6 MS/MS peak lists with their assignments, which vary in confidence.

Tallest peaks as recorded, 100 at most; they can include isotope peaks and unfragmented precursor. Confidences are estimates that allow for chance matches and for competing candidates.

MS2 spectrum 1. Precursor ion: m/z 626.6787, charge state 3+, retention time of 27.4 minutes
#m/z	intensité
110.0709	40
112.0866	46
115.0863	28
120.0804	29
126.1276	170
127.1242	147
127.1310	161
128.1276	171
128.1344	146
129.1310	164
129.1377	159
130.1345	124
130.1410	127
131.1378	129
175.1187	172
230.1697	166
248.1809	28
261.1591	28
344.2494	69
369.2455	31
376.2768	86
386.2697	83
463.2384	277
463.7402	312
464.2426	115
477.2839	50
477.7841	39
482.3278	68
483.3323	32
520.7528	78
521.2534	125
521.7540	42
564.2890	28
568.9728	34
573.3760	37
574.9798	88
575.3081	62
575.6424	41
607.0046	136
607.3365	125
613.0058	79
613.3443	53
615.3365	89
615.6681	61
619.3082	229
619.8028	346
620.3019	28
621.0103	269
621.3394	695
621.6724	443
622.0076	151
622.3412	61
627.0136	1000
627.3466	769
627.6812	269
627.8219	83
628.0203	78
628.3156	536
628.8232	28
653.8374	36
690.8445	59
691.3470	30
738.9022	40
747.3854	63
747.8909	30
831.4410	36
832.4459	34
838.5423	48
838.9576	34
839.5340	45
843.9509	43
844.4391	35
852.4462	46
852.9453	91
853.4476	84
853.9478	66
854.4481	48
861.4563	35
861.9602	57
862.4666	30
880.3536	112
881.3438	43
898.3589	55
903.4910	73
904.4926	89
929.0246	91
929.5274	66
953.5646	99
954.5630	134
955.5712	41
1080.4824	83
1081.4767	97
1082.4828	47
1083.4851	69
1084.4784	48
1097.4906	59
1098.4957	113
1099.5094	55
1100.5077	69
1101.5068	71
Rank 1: unknown

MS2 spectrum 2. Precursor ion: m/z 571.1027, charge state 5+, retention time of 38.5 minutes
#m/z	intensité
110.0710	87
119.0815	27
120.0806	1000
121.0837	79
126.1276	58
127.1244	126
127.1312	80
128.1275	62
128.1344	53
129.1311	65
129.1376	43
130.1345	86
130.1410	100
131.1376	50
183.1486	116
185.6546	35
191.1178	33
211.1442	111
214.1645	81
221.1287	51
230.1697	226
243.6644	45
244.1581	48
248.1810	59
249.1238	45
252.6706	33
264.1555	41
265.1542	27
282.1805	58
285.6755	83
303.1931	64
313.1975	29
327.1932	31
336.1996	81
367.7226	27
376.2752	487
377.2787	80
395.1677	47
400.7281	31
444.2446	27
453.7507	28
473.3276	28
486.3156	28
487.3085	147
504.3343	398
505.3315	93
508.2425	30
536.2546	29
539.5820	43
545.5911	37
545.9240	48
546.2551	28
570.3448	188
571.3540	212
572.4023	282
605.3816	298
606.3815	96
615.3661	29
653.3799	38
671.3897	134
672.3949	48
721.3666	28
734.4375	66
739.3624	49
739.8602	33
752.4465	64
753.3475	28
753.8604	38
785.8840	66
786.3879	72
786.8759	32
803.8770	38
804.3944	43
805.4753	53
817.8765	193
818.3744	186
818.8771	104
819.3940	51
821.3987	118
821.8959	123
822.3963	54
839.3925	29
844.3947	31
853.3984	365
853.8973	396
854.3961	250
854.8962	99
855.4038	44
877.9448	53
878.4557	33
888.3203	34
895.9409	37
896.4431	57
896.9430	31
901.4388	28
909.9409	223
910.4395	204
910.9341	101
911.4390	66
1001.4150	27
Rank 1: [+229.1629]-K[+42.0106]GETFSC[+57.0215]MVGHEALPLAFTQK[+229.1629]
Conf.: weak, 40%
Assignments: 110.0710 -> immonium H; 120.0806 -> immonium F; 121.0837 -> immonium F 13C; 126.1276 -> reporter; 127.1244 -> reporter; 127.1312 -> reporter; 128.1275 -> reporter; 128.1344 -> reporter; 129.1311 -> reporter; 129.1376 -> reporter; 130.1345 -> reporter; 130.1410 -> reporter; 131.1376 -> reporter; 183.1486 -> internal LP-CO; 211.1442 -> internal LP; 221.1287 -> internal TF-CO; 230.1697 -> whole tag; 244.1581 -> y(2)-NH3^2; 249.1238 -> internal TF; 252.6706 -> y(2)^2; 282.1805 -> internal ALP; 303.1931 -> y(3)^2; 367.7226 -> y(4)-H2O^2; 376.2752 -> y(1); 377.2787 -> y(1) 13C; 395.1677 -> internal GHEA; 487.3085 -> y(2)-NH3; 504.3343 -> y(2); 545.5911 -> b(12)^3; 545.9240 -> b(12)^3 13C; 546.2551 -> b(12)^3 13C2; 605.3816 -> y(3); 606.3815 -> y(3) 13C; 734.4375 -> y(4)-H2O; 752.4465 -> y(4); 753.3475 -> b(11)^2; 805.4753 -> y(5)-H2O; 817.8765 -> b(12)^2; 818.3744 -> b(12)^2 13C; 818.8771 -> b(12)^2 13C2; 844.3947 -> b(13)-H2O^2; 853.3984 -> b(13)^2; 853.8973 -> b(13)^2 13C; 854.3961 -> b(13)^2 13C2; 854.8962 -> b(13)^2 13C3; 909.9409 -> b(14)^2; 910.4395 -> b(14)^2 13C; 910.9341 -> b(14)^2 13C2; 911.4390 -> b(14)^2 13C3

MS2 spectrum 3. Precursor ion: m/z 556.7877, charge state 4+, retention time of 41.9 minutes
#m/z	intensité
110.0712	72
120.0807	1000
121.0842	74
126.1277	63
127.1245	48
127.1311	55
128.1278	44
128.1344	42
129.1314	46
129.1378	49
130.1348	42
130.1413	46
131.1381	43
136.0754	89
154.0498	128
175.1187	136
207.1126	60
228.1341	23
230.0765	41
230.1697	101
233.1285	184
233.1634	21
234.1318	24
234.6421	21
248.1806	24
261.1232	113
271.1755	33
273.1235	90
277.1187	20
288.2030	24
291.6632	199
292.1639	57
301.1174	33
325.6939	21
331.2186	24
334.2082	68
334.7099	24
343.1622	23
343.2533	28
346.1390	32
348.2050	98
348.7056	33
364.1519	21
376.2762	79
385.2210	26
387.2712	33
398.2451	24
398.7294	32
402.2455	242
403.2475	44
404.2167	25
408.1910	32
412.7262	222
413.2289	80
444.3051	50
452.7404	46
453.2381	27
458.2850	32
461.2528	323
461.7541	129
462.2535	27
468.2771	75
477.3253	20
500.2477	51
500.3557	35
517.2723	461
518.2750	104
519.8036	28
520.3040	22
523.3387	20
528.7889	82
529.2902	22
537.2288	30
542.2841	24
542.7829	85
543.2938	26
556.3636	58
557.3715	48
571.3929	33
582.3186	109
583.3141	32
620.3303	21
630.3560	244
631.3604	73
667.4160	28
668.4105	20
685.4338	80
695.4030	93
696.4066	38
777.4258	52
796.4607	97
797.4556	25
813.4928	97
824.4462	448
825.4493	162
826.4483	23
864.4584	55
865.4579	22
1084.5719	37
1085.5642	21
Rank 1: [+229.1629]-THNLEPYFESFIN[+0.9840]NLR
Conf.: very strong, 99%
Mass error: +2.4 ppm | Protein's organism: Homo sapiens
Assignments: 110.0712 -> immonium H; 120.0807 -> immonium F; 121.0842 -> immonium F 13C; 126.1277 -> reporter; 127.1245 -> reporter; 127.1311 -> reporter; 128.1278 -> reporter; 128.1344 -> reporter; 129.1314 -> reporter; 129.1378 -> reporter; 130.1348 -> reporter; 130.1413 -> reporter; 131.1381 -> reporter; 136.0754 -> immonium Y; 175.1187 -> y(1); 228.1341 -> internal NL; 230.0765 -> internal N[+0.9840]N; 230.1697 -> whole tag; 233.1285 -> internal PY-CO; 234.1318 -> internal PY-CO 13C; 234.6421 -> b(2)^2; 261.1232 -> internal PY; 271.1755 -> y(2)-NH3; 277.1187 -> internal FE; 288.2030 -> y(2); 291.6632 -> b(3)^2; 292.1639 -> b(3)^2 13C; 331.2186 -> b(1); 343.1622 -> internal IN[+0.9840]N; 346.1390 -> internal FES-H2O; 348.2050 -> b(4)^2; 348.7056 -> b(4)^2 13C; 364.1519 -> internal FES; 385.2210 -> y(3)-NH3; 402.2455 -> y(3); 403.2475 -> y(3) 13C; 404.2167 -> b(5)-NH3^2; 408.1910 -> internal PYF; 412.7262 -> b(5)^2; 413.2289 -> b(5)^2 13C; 452.7404 -> b(6)-NH3^2; 453.2381 -> b(6)-NH3^2 13C; 461.2528 -> b(6)^2; 461.7541 -> b(6)^2 13C; 462.2535 -> b(6)^2 13C2; 468.2771 -> b(2); 500.2477 -> y(4)-NH3; 517.2723 -> y(4); 518.2750 -> y(4) 13C; 542.7829 -> b(7)^2; 582.3186 -> b(3); 630.3560 -> y(5); 631.3604 -> y(5) 13C; 695.4030 -> b(4); 696.4066 -> b(4) 13C; 777.4258 -> y(6); 824.4462 -> b(5); 825.4493 -> b(5) 13C; 826.4483 -> b(5) 13C2; 864.4584 -> y(7); 865.4579 -> y(7) 13C

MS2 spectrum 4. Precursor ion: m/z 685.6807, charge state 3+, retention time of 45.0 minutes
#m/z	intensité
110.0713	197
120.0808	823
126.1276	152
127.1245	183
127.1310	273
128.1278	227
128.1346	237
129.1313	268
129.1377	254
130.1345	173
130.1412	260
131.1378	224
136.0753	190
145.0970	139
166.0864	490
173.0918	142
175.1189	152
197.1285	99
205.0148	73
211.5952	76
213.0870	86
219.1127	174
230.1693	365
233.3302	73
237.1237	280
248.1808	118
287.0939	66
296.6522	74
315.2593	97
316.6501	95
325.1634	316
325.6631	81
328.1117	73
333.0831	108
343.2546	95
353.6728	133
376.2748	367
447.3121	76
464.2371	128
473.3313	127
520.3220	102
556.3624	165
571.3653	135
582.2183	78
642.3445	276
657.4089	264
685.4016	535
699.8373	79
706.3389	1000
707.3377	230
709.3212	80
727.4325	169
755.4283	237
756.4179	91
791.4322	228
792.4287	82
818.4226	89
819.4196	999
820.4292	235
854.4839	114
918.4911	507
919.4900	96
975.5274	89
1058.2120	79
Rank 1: [+229.1629]-SM[+15.9949]QGGLVGNDETVALTAF
Conf.: strong, 90%
Mass error: +0.5 ppm
Assignments: 120.0808 -> immonium F; 126.1276 -> reporter; 127.1245 -> reporter; 127.1310 -> reporter; 128.1278 -> reporter; 128.1346 -> reporter; 129.1313 -> reporter; 129.1377 -> reporter; 130.1345 -> reporter; 130.1412 -> reporter; 131.1378 -> reporter; 145.0970 -> internal TA-CO; 166.0864 -> y(1); 173.0918 -> internal TA; 219.1127 -> y(2)-H2O; 230.1693 -> whole tag; 237.1237 -> y(2); 464.2371 -> b(2); 642.3445 -> b(5)-CH4SO; 706.3389 -> b(5); 707.3377 -> b(5) 13C; 755.4283 -> b(6)-CH4SO; 791.4322 -> a(6); 792.4287 -> a(6) 13C; 819.4196 -> b(6); 820.4292 -> b(6) 13C; 918.4911 -> b(7); 919.4900 -> b(7) 13C

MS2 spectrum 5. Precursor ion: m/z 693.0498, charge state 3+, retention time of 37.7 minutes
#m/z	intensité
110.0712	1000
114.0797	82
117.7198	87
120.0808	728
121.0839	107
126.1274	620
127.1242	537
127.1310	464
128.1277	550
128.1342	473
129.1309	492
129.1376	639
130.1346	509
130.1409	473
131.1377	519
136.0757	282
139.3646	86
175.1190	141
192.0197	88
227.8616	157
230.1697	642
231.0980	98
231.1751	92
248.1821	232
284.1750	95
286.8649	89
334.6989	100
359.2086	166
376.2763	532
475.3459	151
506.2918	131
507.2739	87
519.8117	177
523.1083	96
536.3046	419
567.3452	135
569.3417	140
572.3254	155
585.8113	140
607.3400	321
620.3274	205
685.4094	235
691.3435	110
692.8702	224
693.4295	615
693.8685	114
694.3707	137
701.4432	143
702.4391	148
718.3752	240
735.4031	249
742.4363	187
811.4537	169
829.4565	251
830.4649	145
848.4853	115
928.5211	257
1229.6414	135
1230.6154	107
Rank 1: [+229.1629]-VN[+0.9840]QIGSVTEAIQAC[+57.0215]K[+229.1629]
Conf.: moderate, 65%
Lower-ranked matches: [+229.1629]-VNQ[+0.9840]IGSVTEAIQAC[+57.0215]K[+229.1629], very weak, 35%
Positional isomers that this scan does not fully resolve.
Protein's organism: Homo sapiens
Assignments for the leading candidate: 126.1274 -> reporter; 127.1242 -> reporter; 127.1310 -> reporter; 128.1277 -> reporter; 128.1342 -> reporter; 129.1309 -> reporter; 129.1376 -> reporter; 130.1346 -> reporter; 130.1409 -> reporter; 131.1377 -> reporter; 230.1697 -> whole tag; 231.1751 -> whole tag 13C; 376.2763 -> y(1); 536.3046 -> y(2); 572.3254 -> b(3); 607.3400 -> y(3); 685.4094 -> b(4); 718.3752 -> y(4)-NH3; 735.4031 -> y(4); 742.4363 -> b(5); 811.4537 -> b(6)-H2O; 829.4565 -> b(6); 830.4649 -> b(6) 13C; 848.4853 -> y(5); 928.5211 -> b(7); 1229.6414 -> b(10)

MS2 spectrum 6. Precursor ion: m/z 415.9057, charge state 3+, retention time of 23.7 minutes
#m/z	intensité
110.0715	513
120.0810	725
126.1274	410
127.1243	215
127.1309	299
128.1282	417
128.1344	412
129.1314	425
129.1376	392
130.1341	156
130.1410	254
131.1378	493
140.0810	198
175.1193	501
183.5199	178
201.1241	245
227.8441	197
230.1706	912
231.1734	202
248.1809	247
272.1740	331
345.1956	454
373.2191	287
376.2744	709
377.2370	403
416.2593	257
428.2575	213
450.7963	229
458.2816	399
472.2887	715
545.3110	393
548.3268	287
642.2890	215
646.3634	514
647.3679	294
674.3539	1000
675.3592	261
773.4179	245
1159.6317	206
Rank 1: [+229.1629]-DISEVVTPR selected as M+1
Conf.: very strong, 99%
Protein's organism: Homo sapiens
Assignments: 126.1274 -> reporter; 127.1243 -> reporter; 127.1309 -> reporter; 128.1282 -> reporter; 128.1344 -> reporter; 129.1314 -> reporter; 129.1376 -> reporter; 130.1341 -> reporter; 130.1410 -> reporter; 131.1378 -> reporter; 175.1193 -> y(1); 201.1241 -> internal IS; 230.1706 -> whole tag; 231.1734 -> whole tag 13C; 272.1740 -> y(2); 345.1956 -> b(1); 373.2191 -> y(3); 458.2816 -> b(2); 472.2887 -> y(4); 545.3110 -> b(3); 646.3634 -> a(4); 647.3679 -> a(4) 13C; 674.3539 -> b(4); 675.3592 -> b(4) 13C; 773.4179 -> b(5)

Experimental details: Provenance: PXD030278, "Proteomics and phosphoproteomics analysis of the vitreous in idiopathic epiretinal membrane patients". Organism: Homo sapiens. The study characterizes the vitreous proteome and phosphoproteome of patients with idiopathic epiretinal membrane, compared with patients with idiopathic macular hole as controls, to find fibrosis-related biomarkers and therapeutic targets. Samples were TMT-labelled and pooled, with parallel reaction monitoring used for verification. Recorded for this sample: material: vitreous humor. Enzyme used for proteolysis: trypsin. The fragmentation method was HCD, and the measurements were made on Orbitrap Exploris 480.